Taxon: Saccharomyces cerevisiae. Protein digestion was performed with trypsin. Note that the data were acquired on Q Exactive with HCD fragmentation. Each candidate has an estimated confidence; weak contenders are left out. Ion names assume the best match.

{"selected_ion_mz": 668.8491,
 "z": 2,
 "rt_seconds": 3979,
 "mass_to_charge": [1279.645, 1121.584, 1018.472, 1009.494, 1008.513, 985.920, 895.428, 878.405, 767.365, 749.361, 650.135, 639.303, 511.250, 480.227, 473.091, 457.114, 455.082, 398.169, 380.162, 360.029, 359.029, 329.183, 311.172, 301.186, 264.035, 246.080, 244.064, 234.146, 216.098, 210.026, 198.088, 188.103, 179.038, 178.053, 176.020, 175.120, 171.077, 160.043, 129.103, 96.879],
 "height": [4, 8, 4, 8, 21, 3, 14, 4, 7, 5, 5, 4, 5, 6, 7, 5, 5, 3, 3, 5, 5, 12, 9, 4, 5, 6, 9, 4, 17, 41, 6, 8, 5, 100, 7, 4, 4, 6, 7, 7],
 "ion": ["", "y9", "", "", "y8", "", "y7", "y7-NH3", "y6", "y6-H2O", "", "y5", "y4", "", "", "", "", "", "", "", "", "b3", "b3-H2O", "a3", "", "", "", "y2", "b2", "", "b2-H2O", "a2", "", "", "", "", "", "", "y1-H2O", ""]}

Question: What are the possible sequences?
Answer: NTLLQQQNYSK - very high

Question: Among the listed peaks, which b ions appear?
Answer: b2 and b3.

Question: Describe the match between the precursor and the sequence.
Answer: Using the theoretical m/z of 668.8464, one obtains an error of +4.0 ppm.

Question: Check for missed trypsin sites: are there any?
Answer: Zero.